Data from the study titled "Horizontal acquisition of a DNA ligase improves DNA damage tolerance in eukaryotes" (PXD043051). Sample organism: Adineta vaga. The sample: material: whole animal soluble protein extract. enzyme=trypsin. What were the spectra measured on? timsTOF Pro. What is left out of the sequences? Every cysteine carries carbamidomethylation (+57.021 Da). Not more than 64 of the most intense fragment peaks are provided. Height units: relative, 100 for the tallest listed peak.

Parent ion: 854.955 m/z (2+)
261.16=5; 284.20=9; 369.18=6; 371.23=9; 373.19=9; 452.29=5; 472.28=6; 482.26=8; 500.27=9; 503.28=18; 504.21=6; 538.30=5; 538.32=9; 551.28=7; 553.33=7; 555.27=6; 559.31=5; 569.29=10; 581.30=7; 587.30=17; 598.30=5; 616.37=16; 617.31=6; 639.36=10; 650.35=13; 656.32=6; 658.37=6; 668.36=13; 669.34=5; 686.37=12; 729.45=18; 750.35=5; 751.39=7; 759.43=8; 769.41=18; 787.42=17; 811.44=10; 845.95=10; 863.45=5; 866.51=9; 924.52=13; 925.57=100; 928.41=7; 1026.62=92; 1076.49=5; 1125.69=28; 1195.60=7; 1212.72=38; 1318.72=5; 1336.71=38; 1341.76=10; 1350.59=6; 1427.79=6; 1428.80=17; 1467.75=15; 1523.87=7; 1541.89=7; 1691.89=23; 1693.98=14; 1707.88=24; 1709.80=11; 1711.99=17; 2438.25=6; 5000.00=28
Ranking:
1. QIMPDTVLATTPFFK (prob. 0.45)
2. QIMPDTVIATTPFFK (prob. 0.45)
I/L variants: identical fragment masses.
Neutral mass: 1707.895 Da
Annotated peaks for the first candidate:
261.16=5 none; 284.20=9 none; 369.18=6 none; 371.23=9 none; 373.19=9 b3; 452.29=5 none; 472.28=6 none; 482.26=8 none; 500.27=9 none; 503.28=18 none; 504.21=6 none; 538.30=5 y4; 538.32=9 none; 551.28=7 none; 553.33=7 none; 555.27=6 none; 559.31=5 none; 569.29=10 none; 581.30=7 none; 587.30=17 none; 598.30=5 none; 616.37=16 none; 617.31=6 none; 639.36=10 none; 650.35=13 none; 656.32=6 none; 658.37=6 none; 668.36=13 none; 669.34=5 none; 686.37=12 none; 729.45=18 none; 750.35=5 none; 751.39=7 none; 759.43=8 none; 769.41=18 none; 787.42=17 none; 811.44=10 y7; 845.95=10 p-H2O^2; 863.45=5 none; 866.51=9 none; 924.52=13 y8; 925.57=100 none; 928.41=7 none; 1026.62=92 none; 1076.49=5 none; 1125.69=28 none; 1195.60=7 none; 1212.72=38 none; 1318.72=5 none; 1336.71=38 y12; 1341.76=10 none; 1350.59=6 none; 1427.79=6 none; 1428.80=17 none; 1467.75=15 y13; 1523.87=7 none; 1541.89=7 none; 1691.89=23 none; 1693.98=14 none; 1707.88=24 none; 1709.80=11 none; 1711.99=17 none; 2438.25=6 none; 5000.00=28 none